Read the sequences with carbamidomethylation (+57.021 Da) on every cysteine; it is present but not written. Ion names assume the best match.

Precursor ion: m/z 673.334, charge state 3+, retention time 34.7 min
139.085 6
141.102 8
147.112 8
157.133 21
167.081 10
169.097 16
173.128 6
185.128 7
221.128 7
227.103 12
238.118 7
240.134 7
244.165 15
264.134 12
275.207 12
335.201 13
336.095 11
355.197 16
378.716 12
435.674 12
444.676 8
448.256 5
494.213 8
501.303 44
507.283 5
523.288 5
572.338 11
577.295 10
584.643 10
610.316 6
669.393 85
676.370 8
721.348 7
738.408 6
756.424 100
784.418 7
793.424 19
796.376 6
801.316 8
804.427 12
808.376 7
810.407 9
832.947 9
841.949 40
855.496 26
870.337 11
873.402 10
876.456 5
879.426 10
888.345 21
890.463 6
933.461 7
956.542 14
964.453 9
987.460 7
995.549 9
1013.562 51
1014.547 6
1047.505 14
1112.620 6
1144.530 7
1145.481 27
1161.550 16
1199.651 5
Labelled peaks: y1 +K 147.112 | y2 +K 275.207 | y4 +PE 501.303 | y5 +A 572.338 | y6 +P 669.393 | y6^2 335.201 | y7 +S 756.424 | y7^2 378.716 | y8 +V 855.496 | y9 +T 956.542 | y10 +G 1013.562 | y10^2 507.283 | y11 +V 1112.620 | y12 +S 1199.651 | y16^2 793.424 | y17^2 +P 841.949 | b2 +AP 169.097 | b3 +S[Phospho] 336.095 | y7-H2O 738.408 | y10-H2O 995.549 | y16-H2O^2 784.418 | y17-H2O^2 832.947 | y18-H3PO4^2 876.456 | b3-H3PO4 238.118 | b8-H3PO4 721.348 | b8-H2O 801.316 | b9-H3PO4 808.376 | b9-H2O 888.345 | b12-H2O 1145.481 | a2 141.102 | int. PE 227.103 | int. PEK 355.197 | int. PAPEK 523.288
Rank 1: APS[Phospho]PPSTTSVGTVSPAPEKK
Match confidence: firm
Modifications: phosphorylation on S3
Formula: C84H141N22O33P
Monoisotopic mass: 2016.9769 Da
Backbone bonds with an ion: 14 of 19
Precursor neutral mass: 2016.980 Da
Order taken from the database: A1-P2, P5-T8, P17-E18

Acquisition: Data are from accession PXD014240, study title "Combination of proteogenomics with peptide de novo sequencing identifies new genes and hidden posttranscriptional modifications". The biological source of the sample is Sordaria macrospora. Sample conditions: strain: R19027 (wild type); genotype: wild type; genome: PRJNA391581; material: mycelium; time: 7 days; medium: BMM liquid medium; method: trypsin digestion, pH 8. Protease for the digest: trypsin.